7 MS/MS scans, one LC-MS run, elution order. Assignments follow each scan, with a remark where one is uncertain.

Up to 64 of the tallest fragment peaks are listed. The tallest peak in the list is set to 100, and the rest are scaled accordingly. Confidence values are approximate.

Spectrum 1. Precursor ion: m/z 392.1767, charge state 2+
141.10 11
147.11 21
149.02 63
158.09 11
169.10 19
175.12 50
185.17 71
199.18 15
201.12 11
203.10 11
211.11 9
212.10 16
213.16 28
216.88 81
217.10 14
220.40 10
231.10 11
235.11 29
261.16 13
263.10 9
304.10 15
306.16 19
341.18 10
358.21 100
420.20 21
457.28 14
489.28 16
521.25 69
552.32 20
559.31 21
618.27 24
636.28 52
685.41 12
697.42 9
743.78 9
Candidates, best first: no confident match

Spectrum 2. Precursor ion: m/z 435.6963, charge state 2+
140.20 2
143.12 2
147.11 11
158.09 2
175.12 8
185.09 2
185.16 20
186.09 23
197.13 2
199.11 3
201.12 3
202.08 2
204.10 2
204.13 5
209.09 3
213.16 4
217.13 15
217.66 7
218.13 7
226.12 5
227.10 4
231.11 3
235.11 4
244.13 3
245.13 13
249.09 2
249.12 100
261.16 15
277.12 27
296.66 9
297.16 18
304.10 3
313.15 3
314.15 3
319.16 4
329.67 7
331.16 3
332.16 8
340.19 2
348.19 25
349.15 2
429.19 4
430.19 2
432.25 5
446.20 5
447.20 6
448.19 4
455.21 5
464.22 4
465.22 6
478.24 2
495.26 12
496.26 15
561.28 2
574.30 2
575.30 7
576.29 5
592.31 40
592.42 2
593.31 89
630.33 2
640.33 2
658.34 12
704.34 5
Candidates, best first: unidentified

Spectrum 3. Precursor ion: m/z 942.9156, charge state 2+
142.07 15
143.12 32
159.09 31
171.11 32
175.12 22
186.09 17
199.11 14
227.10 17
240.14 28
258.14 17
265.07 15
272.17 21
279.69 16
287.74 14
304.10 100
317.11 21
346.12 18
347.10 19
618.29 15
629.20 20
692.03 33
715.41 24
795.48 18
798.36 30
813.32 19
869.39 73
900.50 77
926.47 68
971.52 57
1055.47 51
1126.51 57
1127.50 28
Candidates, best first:
  GQC(cam)GENLAWASYDQTGK [90%]
PTMs: carbamidomethylation on C3 | Precursor error: +3.1 ppm | Matched intensity: 31% | From protein: Golgi-associated plant pathogenesis-related protein 1 (GLIPR2, A0AAA9S0R6) | Order not shown by the fragments: G1-Q2, G4-L7, S11-K17
Peak annotations:
142.07 15 ?
143.12 32 ?
159.09 31 immonium W
171.11 32 ?
175.12 22 ?
186.09 17 b2
199.11 14 ?
227.10 17 ?
240.14 28 ?
258.14 17 ?
265.07 15 ?
272.17 21 ?
279.69 16 ?
287.74 14 ?
304.10 100 ?
317.11 21 ?
346.12 18 b3
347.10 19 ?
618.29 15 ?
629.20 20 b6-NH3
692.03 33 ?
715.41 24 ?
795.48 18 ?
798.36 30 y7
813.32 19 b8-NH3
869.39 73 y8
900.50 77 ?
926.47 68 ?
971.52 57 ?
1055.47 51 y9
1126.51 57 y10
1127.50 28 ?

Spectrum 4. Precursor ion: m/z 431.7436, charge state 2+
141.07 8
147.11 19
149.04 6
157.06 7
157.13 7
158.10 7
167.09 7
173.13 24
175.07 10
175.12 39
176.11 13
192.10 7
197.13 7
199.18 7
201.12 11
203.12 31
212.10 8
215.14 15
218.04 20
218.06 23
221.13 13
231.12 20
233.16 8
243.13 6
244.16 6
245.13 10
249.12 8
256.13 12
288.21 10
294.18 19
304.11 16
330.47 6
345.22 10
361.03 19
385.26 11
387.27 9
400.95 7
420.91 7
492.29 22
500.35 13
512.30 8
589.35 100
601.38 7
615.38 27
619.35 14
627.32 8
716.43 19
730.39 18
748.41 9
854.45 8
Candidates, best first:
  SSVPFLGR [85%]
PTMs: none | Precursor error: +2.1 ppm | Matched intensity: 28% | From protein: Sarcosine dehydrogenase (SARDH, E1BB28) | Order not shown by the fragments: L6-G7
Peak annotations:
141.07 8 ?
147.11 19 ?
149.04 6 ?
157.06 7 b2-H2O
157.13 7 ?
158.10 7 ?
167.09 7 ?
173.13 24 ?
175.07 10 b2
175.12 39 y1
176.11 13 ?
192.10 7 ?
197.13 7 ?
199.18 7 ?
201.12 11 ?
203.12 31 ?
212.10 8 ?
215.14 15 ?
218.04 20 ?
218.06 23 ?
221.13 13 ?
231.12 20 ?
233.16 8 ?
243.13 6 ?
244.16 6 ?
245.13 10 ?
249.12 8 ?
256.13 12 b3-H2O
288.21 10 ?
294.18 19 ?
304.11 16 ?
330.47 6 ?
345.22 10 y3
361.03 19 ?
385.26 11 ?
387.27 9 ?
400.95 7 ?
420.91 7 ?
492.29 22 y4
500.35 13 ?
512.30 8 ?
589.35 100 y5
601.38 7 ?
615.38 27 ?
619.35 14 ?
627.32 8 ?
716.43 19 ?
730.39 18 ?
748.41 9 ?
854.45 8 ?

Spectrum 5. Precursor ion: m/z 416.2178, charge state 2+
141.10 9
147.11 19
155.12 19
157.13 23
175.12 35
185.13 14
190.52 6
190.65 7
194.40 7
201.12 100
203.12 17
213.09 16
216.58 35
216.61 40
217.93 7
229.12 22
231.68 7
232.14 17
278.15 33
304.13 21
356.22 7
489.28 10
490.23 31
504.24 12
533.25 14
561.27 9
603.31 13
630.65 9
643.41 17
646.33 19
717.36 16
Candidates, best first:
  DLLPDMK [50%]
Peak annotations:
141.10 9 ?
147.11 19 y1
155.12 19 ?
157.13 23 ?
175.12 35 ?
185.13 14 ?
190.52 6 ?
190.65 7 ?
194.40 7 ?
201.12 100 a2
203.12 17 ?
213.09 16 ?
216.58 35 ?
216.61 40 ?
217.93 7 ?
229.12 22 b2
231.68 7 ?
232.14 17 ?
278.15 33 y2
304.13 21 ?
356.22 7 ?
489.28 10 ?
490.23 31 y4
504.24 12 ?
533.25 14 ?
561.27 9 ?
603.31 13 y5
630.65 9 ?
643.41 17 ?
646.33 19 ?
717.36 16 ?

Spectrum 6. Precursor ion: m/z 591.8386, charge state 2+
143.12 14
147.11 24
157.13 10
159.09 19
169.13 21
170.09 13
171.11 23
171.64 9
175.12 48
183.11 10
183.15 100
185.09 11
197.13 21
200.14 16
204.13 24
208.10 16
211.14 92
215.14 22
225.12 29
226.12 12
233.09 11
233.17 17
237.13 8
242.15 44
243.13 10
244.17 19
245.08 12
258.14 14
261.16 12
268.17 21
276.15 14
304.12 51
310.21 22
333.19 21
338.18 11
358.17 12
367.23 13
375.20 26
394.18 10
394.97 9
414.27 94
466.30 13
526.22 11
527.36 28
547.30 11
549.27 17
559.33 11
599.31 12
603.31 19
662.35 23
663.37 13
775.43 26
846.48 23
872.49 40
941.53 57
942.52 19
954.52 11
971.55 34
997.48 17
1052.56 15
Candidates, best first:
  LQGEDILPLGK [75%]
Peak annotations:
143.12 14 ?
147.11 24 y1
157.13 10 ?
159.09 19 ?
169.13 21 ?
170.09 13 ?
171.11 23 ?
171.64 9 ?
175.12 48 ?
183.11 10 ?
183.15 100 ?
185.09 11 ?
197.13 21 ?
200.14 16 ?
204.13 24 y2
208.10 16 ?
211.14 92 ?
215.14 22 ?
225.12 29 b2-NH3
226.12 12 ?
233.09 11 ?
233.17 17 ?
237.13 8 ?
242.15 44 b2
243.13 10 ?
244.17 19 ?
245.08 12 ?
258.14 14 ?
261.16 12 ?
268.17 21 internal PLG
276.15 14 ?
304.12 51 ?
310.21 22 ?
333.19 21 ?
338.18 11 ?
358.17 12 ?
367.23 13 ?
375.20 26 ?
394.18 10 ?
394.97 9 ?
414.27 94 y4
466.30 13 ?
526.22 11 b5-NH3
527.36 28 y5
547.30 11 ?
549.27 17 ?
559.33 11 ?
599.31 12 ?
603.31 19 ?
662.35 23 ?
663.37 13 ?
775.43 26 ?
846.48 23 ?
872.49 40 ?
941.53 57 y9
942.52 19 ?
954.52 11 ?
971.55 34 ?
997.48 17 ?
1052.56 15 y10-NH3

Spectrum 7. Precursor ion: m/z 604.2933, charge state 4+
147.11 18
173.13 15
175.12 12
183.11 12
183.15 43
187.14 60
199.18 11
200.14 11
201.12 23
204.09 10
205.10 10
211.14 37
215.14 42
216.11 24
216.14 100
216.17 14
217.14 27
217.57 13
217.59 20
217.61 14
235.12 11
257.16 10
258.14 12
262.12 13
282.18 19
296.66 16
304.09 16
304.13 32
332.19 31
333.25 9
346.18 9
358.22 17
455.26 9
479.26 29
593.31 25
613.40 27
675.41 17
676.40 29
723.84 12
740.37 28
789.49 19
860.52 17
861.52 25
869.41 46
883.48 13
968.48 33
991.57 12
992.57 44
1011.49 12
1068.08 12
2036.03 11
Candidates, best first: no confident match

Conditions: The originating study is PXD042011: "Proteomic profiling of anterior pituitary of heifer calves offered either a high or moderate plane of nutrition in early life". The sample was sourced from Bos taurus. Recorded for this sample: material: anterior pituitary; treatment: high plane of nutrition; time: 21 weeks of age. enzyme=trypsin. Instrument and fragmentation method: Q Exactive HF, HCD.